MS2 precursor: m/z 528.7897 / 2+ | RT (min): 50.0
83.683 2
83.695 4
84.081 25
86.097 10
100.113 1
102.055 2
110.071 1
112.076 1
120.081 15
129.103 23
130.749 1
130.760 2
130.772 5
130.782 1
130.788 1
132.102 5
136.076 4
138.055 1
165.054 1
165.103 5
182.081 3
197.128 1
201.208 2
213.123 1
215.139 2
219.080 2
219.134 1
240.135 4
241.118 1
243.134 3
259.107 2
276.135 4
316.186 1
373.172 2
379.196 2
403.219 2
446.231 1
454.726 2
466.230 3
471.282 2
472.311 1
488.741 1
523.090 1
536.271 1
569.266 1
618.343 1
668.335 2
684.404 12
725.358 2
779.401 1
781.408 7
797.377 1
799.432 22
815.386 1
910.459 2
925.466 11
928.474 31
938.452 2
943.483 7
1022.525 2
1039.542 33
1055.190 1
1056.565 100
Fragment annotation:
84.081: immonium K-NH3
86.097: immonium L/I
102.055: immonium E
132.102: y1+
240.135: b2-H2O+
241.118: b2-NH3+
243.134: y2-H2O+
373.172: b3+
454.726: b8-NH3++
471.282: y4+
569.266: b5-NH3+
684.404: y6+
779.401: b7-NH3+
799.432: y7+
910.459: y8-H2O+
925.466: b8+
928.474: y8+
1056.565: parent+
Best hit: KEDGRPLEL (99%)
Monoisotopic mass: 1055.5611 Da; Mass error: +3.5 ppm; Matched intensity: 59%; Bond coverage: 5 of 8; Protein: Macrophage colony-stimulating factor 1 receptor (CSF1R, P07333); Residues: 744-752; Taxon: Homo sapiens; Order taken from the database: G4-R5, P6-E8

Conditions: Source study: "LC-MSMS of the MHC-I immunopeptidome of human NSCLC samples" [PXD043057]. The sample comes from Homo sapiens. Conditions of this sample: material: lung tumor tissue; clinical group: non-small cell lung carcinoma; extract: MHC class I immunoprecipitation (W6/32), eluted peptides. The peptides were measured without protease digestion. These spectra were measured on orbitrap.